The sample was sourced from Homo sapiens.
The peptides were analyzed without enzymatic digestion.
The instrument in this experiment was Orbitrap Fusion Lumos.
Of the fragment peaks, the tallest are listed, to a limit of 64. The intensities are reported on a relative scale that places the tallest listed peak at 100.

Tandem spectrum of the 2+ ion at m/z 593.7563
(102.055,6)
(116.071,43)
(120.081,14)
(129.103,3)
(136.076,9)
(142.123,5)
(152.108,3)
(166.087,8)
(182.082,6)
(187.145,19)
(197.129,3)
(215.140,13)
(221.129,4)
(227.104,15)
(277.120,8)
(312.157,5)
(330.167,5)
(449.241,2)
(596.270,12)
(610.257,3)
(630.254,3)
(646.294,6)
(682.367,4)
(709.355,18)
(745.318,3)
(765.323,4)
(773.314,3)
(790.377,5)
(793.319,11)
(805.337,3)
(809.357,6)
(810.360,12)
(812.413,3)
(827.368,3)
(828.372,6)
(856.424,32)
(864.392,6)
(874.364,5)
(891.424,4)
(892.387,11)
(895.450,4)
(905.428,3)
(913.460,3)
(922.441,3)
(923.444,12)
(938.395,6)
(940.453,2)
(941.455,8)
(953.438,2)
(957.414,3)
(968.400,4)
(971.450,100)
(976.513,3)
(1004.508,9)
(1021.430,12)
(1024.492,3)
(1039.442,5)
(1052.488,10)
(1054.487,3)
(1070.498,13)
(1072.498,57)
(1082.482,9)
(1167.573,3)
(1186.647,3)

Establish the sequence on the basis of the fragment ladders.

With m/z 593.7563 and charge 2+, the precursor has a neutral mass of 1185.498 Da.

y ladder (C-terminus first), start = water + proton (19.018):
y1 166.087: +147.069 = F
y ion 809.357: +643.270 = an unread stretch
y ion 938.395: +129.038 = E
y ion 1039.442: +101.047 = T
Gap from the last y ion to MH+: 147.06 = F

b-ion ladder, read starting at the N-terminus, from a single proton (1.007):
b ion 630.254: +629.247 = an unread stretch
b ion 793.319: +163.065 = Y
b ion 892.387: +99.068 = V
b ion 1021.430: +129.043 = E
Subtracting water and the last b ion from MH+: 147.06 = F

Between the cleavages of b 630.254 and y 809.357, by the precursor mass: 252.10 = a gap, perhaps D + H

Reading, N- to C-terminus: FTE<252.10>YVEF (unresolved stretches are given as masses).

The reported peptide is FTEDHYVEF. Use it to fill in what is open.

- DH: calculated 252.086, observed 252.10
Calculated mass 1185.498 Da; observed 1185.498 Da.

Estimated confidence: 99%
Peaks accounted for:
| m/z | ion |
|---|---|
| 166.087 | y1 |
| 809.357 | y6 |
| 938.395 | y7 |
| 1039.442 | y8 |
| 630.254 | b5 |
| 793.319 | b6 |
| 892.387 | b7 |
| 1021.430 | b8 |
| 277.120 | y2-18 |
| 221.129 | a2 |
| 765.323 | a6 |
| 864.392 | a7 |
| 102.055 | imm. E |
| 120.081 | imm. F |
| 136.076 | imm. Y |
Likely interfering peptide: LTDFIREEY, 2+, precursor 593.29. Ions: y1 182.082, b2 215.140, b3 330.167, y4 596.270, y5 709.355, y6 856.424, y7 971.450, b8 1004.508, y8 1072.498